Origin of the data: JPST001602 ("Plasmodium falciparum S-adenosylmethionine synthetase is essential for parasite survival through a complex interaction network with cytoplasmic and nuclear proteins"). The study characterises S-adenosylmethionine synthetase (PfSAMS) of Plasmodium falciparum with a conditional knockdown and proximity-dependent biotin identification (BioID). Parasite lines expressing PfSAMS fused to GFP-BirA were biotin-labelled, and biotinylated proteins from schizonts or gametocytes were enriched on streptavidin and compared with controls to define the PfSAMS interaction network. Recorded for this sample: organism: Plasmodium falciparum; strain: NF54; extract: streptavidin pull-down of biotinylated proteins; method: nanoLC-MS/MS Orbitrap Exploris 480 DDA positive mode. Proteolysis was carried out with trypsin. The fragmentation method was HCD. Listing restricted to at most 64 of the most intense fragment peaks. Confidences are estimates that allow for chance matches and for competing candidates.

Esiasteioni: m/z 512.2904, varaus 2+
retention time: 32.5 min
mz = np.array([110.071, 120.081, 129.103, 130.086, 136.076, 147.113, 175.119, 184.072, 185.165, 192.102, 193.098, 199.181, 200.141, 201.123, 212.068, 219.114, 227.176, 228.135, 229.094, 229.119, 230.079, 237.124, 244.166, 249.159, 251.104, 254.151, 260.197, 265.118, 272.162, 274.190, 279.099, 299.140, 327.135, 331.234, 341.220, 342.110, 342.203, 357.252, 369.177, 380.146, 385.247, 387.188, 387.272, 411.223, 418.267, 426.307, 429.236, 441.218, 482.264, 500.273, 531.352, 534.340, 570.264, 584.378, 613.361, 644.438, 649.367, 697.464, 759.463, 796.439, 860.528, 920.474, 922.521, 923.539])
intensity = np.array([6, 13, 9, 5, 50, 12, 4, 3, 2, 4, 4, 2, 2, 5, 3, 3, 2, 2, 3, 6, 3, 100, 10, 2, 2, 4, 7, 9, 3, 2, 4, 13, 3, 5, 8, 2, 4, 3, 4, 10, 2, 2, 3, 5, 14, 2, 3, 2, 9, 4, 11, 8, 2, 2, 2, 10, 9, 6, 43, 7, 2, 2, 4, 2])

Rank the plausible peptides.
* TYDIISALK [99%]

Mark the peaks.
237.124 a2 | 136.076 imm(Y) | 759.463 y7 | 418.267 y4 | 147.113 y1 | 531.352 y5 | 644.438 y6 | 380.146 b3 | 129.103 y1-18 | 265.118 b2 | 260.197 y2 | 229.119 int DI | 201.123 y4-17(2+) | 331.234 y3 | 130.086 y1-17 | 922.521 y8 | 342.203 int DII | 254.151 int ISA-18 | 279.099 int YD | 429.236 int DIIS | 272.162 int ISA | 227.176 int II | 385.247 int IISA | 251.104 int YD-28 | 199.181 int II-28
Another precursor seems to contribute: NNFDFLVR (2+), giving 175.119 y1 | 229.094 b2 | 274.190 y2 | 387.272 y3 | 534.340 y4 | 649.367 y5 | 796.439 y6